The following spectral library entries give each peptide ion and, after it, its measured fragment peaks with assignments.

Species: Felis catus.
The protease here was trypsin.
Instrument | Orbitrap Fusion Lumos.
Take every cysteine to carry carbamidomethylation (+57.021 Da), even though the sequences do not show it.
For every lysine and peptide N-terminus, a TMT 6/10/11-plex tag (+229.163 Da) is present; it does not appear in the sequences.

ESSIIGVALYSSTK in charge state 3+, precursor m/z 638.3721
120.080 (2)
136.075 (20) imm(Y)
157.097 (2) internal-GV
157.133 (2) internal-AL-28
171.112 (1) internal-IG
185.128 (2) internal-AL
223.107 (3) internal-YS-28
228.134 (3) internal-GVA
230.170 (13) tag ion
248.181 (2)
249.159 (3)
251.102 (3) internal-YS
264.671 (1)
273.676 (2) y3-18^2
308.186 (1)
323.684 (1)
359.212 (1) b1
376.276 (22) y1
377.239 (1)
380.226 (11)
394.740 (4)
398.725 (1) y5-18^2
399.730 (1)
408.737 (27)
430.257 (1)
444.273 (3)
446.244 (2) b2
449.266 (2)
458.271 (23)
459.313 (2) y2-18
477.323 (22) y2
479.792 (3)
487.309 (1)
493.790 (12)
515.266 (2) b3-18
528.335 (5)
533.277 (11) b3
546.344 (3) y3-18
563.355 (1)
564.355 (34) y3
615.366 (6)
618.366 (6) a4
628.350 (4) b4-18
633.378 (4) y4-18
646.361 (38) b4
651.388 (59) y4
661.368 (2)
726.367 (3)
759.445 (22) b5
778.429 (2)
796.441 (5) y5-18
798.455 (1) b6-18
814.450 (42) y5
816.466 (100) b6
887.539 (4) a7
889.428 (2)
891.515 (1)
900.541 (1)
915.535 (24) b7
927.535 (11) y6
986.571 (45) b8
998.571 (5) y7
1047.604 (1)
1099.655 (10) b9
1118.643 (3)
1119.646 (4)
1122.655 (2)
Confidence: very high, 99%

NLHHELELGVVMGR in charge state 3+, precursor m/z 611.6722
102.055 (5) imm(E)
105.801 (5)
106.204 (4)
110.071 (83) imm(H)
115.440 (4)
115.772 (4)
118.467 (4)
120.080 (9)
136.076 (6)
138.944 (5)
158.092 (6) y1-17
159.092 (7)
165.873 (6)
175.119 (11) y1
197.793 (6)
202.613 (7)
230.170 (38) tag ion
267.109 (12) internal-HE
292.155 (10)
338.888 (8)
344.214 (18) b1
349.928 (7)
366.211 (31) b4^2
376.276 (32)
415.600 (7)
416.735 (8)
429.303 (12) a2
430.733 (72) b5^2
456.996 (7)
457.297 (34) b2
473.275 (11)
487.274 (26) b6^2
506.318 (10)
529.321 (8)
542.792 (9) b7-18^2
549.341 (8)
551.796 (25) b7^2
566.360 (19) a3
576.397 (8)
579.864 (82)
594.357 (100) b3
602.825 (9)
605.673 (14) precursor-18^3
618.340 (34) y6
620.329 (12) y11^2
637.351 (13)
686.011 (8)
731.422 (37) b4
733.993 (8)
838.447 (16)
860.465 (39) b5
973.549 (60) b6
1001.598 (9)
1084.569 (12) b7-18
1102.593 (31) b7
Confidence: very high, 99%

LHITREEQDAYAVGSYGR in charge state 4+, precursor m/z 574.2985
110.071 (3) imm(H)
119.049 (1)
136.075 (31) imm(Y)
143.118 (2) internal-AV-28
158.092 (2) y1-17
171.113 (1) internal-AV
175.119 (3) y1
178.237 (3)
207.112 (2) internal-AY-28
215.113 (2) y2-17
230.170 (6) tag ion
232.140 (2) y2
235.108 (1) internal-AY
240.660 (1) b2^2
261.127 (1) y5-18^2
290.113 (1)
315.259 (2) a1
343.254 (6) b1
376.276 (3)
378.177 (3) y3-17
395.204 (5) y3
403.570 (2)
412.900 (2) b8^3
445.569 (2)
451.244 (14) b9^3
465.591 (1)
474.922 (5) b10^3
480.313 (5) b2
482.235 (9) y4
490.297 (1) b6^2
513.943 (1)
521.247 (4) y5-18
522.230 (2) y5-17
531.658 (3)
534.345 (1)
539.257 (56) y5
540.821 (3)
546.306 (1) b7-17^2
547.281 (1)
552.988 (6)
554.818 (7) b7^2
570.344 (2)
571.307 (1)
593.396 (2) b3
618.848 (3) b8^2
627.361 (3)
638.325 (26) y6
640.369 (4)
656.419 (1)
658.409 (2)
667.354 (2) b9-18^2
667.849 (3) b9-17^2
675.864 (1)
676.361 (100) b9^2
697.882 (6)
703.366 (3) b10-17^2
709.362 (18) y7
711.387 (2)
711.880 (80) b10^2
723.422 (1)
759.325 (2)
779.413 (15)
781.964 (1)
784.404 (1) b11-18^2
792.917 (2)
793.411 (43) b11^2
814.932 (4)
828.929 (26) b12^2
872.422 (5) y8
943.450 (1)
993.629 (1)
1009.463 (2)
1080.503 (1)
1193.589 (2)
1351.712 (1) b9
1422.747 (3) b10
Confidence: very high, 99%

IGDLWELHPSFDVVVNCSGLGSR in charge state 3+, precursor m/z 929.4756
100.920 (3)
101.686 (3)
102.055 (6) imm(E)
102.863 (3)
105.493 (3)
108.884 (3)
109.004 (3)
109.237 (3)
110.071 (90) imm(H)
112.486 (3)
120.081 (10) imm(F)
121.274 (3)
136.075 (32)
136.498 (3)
158.092 (9) y1-17
159.091 (16) imm(W)
159.119 (4)
175.119 (20) y1
185.092 (7) internal-PS
223.156 (7) internal-LH-28
230.170 (28) tag ion
231.098 (6)
235.119 (14) internal-HP
243.109 (9)
248.181 (5)
251.150 (8) internal-LH
314.149 (7)
315.258 (7) a1
343.253 (9) b1
345.224 (11)
350.135 (6) internal-SFD
361.209 (7)
362.170 (5) internal-FDV
376.275 (9)
408.736 (8)
429.184 (7)
444.758 (6)
447.187 (25) internal-PSFD
457.158 (5)
460.279 (21)
513.790 (6)
515.303 (47) b3
536.794 (57)
546.256 (12) internal-PSFDV
573.364 (44)
576.311 (8) y6
605.196 (5)
620.373 (6)
628.387 (42) b4
636.347 (29)
687.405 (9)
736.338 (7) y7
749.430 (16)
759.442 (29)
786.471 (6) a5
814.464 (37) b5
816.462 (34)
820.921 (17)
833.357 (10) y8-17
850.383 (19) y8
850.480 (15)
857.414 (12) y16-17^2
859.502 (8)
866.418 (6)
870.455 (7)
887.500 (40)
915.516 (10) a6
943.508 (100) b6
949.449 (25) y9
979.521 (18)
1001.543 (30)
1028.598 (9) a7
1048.519 (27) y10
1056.592 (64) b7
1072.580 (48)
1094.548 (18)
1147.592 (19) y11
1193.644 (13) b8
1223.588 (21)
1235.643 (16)
1262.617 (7) y12
1263.627 (9) y12 iso1
1352.634 (15)
1405.727 (6)
1409.672 (10) y13
1453.679 (27)
1496.717 (8) y14
1497.717 (15)
1552.739 (8)
1576.752 (7) y15-17
1593.763 (29) y15
1594.768 (38) y15 iso1
1750.650 (6)
Confidence: very high, 99%